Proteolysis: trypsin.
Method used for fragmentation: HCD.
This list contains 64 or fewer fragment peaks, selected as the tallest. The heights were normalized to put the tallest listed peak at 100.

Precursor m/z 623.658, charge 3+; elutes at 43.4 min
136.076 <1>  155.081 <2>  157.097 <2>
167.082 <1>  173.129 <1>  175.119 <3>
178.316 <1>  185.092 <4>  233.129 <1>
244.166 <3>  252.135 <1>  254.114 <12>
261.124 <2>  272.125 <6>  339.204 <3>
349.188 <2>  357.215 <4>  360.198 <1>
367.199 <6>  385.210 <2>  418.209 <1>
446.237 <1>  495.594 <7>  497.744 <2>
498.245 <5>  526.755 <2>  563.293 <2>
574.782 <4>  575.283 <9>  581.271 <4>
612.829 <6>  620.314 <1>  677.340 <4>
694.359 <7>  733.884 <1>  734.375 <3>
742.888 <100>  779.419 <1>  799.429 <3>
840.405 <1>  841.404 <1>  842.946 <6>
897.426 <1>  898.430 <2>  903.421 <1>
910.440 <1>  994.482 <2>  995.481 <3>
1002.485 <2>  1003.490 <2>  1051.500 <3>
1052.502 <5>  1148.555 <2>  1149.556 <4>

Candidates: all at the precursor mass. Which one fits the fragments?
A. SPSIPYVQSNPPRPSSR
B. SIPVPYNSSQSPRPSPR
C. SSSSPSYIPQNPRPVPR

The answer is A. Looking at matched b and y ions, we get 12 for A, 1 for B and 1 for C.

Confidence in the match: secure, 99%
Fragment matches: y1 = 175.12 | y3 = 349.19 | y4 = 446.24 | y10²⁺ = 563.29 | y11²⁺ = 612.83 | y12²⁺ = 694.36 | y13²⁺ = 742.89 | y14²⁺ = 799.43 | y15²⁺ = 842.95 | b2 = 185.09 | b3 = 272.13 | b4 = 385.21 | y7-NH3 = 779.42 | y13-H2O²⁺ = 733.88 | y13-NH3²⁺ = 734.38 | b2-H2O = 167.08 | b3-H2O = 254.11 | b4-H2O = 367.20 | a2 = 157.10 | a4 = 357.22 | internal PY-CO = 233.13 | internal PY = 261.12 | internal PYVQS = 575.28 | immonium Y = 136.08